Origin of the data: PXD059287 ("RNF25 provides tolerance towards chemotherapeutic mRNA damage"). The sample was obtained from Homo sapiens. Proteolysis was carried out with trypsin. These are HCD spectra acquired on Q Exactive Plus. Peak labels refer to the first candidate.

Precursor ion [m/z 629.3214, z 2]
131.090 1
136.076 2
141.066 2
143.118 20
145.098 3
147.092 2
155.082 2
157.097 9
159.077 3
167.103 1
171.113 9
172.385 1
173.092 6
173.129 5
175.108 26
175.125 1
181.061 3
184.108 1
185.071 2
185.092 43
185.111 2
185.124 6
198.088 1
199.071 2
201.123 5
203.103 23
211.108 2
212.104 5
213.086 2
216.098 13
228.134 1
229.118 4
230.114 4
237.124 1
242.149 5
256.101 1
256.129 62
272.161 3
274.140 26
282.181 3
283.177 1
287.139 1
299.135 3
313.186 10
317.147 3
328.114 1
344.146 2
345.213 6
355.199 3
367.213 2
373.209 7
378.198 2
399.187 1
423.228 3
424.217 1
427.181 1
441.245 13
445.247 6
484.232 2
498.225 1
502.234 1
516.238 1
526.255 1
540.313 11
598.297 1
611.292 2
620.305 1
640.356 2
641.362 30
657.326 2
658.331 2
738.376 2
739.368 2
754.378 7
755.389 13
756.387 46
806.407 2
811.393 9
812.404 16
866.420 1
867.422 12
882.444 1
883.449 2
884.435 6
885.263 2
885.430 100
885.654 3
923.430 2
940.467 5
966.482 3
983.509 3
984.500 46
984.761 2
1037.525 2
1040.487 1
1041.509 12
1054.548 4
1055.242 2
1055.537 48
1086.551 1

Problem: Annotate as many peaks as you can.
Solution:
y1 185.124
y2 242.149
y3 313.186
y4 441.245
y5 540.313
y6 641.362
y7 756.387
y8 885.430
y9 984.500
y10 1055.537
b2 203.103
b3 274.140
b4 373.209
y4-NH3 424.217
y7-H2O 738.376
y7-NH3 739.368
y8-H2O 867.422
y9-H2O 966.482
y10-H2O 1037.525
b2-H2O 185.092
b3-H2O 256.129
b4-H2O 355.199
a2 175.108
a4 345.213
int AV-CO 143.118
int TA-CO 145.098
int TA-H2O 155.082
int AV 171.113
int TA 173.092
int TV-CO 173.129
int TV 201.123
int VE-H2O 211.108
int VQ 228.134
int VE 229.118
int TAV 272.161
int VED 344.146

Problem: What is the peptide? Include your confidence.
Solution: TTAVEDTVQAGR[Label:13C(6)15N(4)]
Confidence in the match: 0.99
Other possibilities: n/a

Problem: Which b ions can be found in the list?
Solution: b2, b3 and b4.

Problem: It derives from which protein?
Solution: SCL-interrupting locus protein (STIL, Q15468), residues 756 to 767.

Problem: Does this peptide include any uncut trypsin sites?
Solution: No.

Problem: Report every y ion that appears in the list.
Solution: y1, y2, y3, y4, y5, y6, y7, y8, y9 and y10.